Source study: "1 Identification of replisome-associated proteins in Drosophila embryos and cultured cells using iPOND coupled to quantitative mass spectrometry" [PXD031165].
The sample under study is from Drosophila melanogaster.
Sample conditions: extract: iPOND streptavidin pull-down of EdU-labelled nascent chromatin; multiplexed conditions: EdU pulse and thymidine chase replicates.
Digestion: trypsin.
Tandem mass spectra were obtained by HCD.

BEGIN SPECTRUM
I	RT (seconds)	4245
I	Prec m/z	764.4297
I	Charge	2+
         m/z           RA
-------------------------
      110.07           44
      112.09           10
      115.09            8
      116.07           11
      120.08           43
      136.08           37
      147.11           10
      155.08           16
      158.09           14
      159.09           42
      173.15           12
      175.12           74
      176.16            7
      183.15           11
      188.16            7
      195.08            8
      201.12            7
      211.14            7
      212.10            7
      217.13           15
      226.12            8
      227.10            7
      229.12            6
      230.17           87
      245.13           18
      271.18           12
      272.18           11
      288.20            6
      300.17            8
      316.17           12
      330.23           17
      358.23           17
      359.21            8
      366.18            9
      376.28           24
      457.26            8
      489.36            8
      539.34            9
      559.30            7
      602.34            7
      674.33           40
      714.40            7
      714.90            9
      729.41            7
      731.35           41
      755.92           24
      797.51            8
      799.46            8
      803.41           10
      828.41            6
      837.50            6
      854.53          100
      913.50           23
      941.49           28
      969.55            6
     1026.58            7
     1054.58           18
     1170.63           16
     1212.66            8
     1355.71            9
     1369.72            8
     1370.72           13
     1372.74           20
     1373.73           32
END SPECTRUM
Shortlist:
#1 (tmt)-QSNDGPILWIR (prob. 0.99)
Modifications: a TMT 6/10/11-plex tag on the N-terminus; Backbone bonds with an ion: 9 of 10; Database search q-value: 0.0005
Fragment ions:
175.12 → y1+
288.20 → y2+
797.51 → y6+
854.53 → y7+
969.55 → y8+
1170.63 → y10+
358.23 → b1+
559.30 → b3+
674.33 → b4+
731.35 → b5+
828.41 → b6+
941.49 → b7+
1054.58 → b8+
158.09 → y1-NH3+
271.18 → y2-NH3+
457.26 → y3-NH3+
837.50 → y7-NH3+
330.23 → a1+
913.50 → a7+
1026.58 → a8+
755.92 → prec-NH3++
155.08 → int GP
183.15 → int PI-CO
211.14 → int PI
272.18 → int LW-CO
300.17 → int LW
112.09 → imm. R-NH3
159.09 → imm. W
230.17 → cleaved tag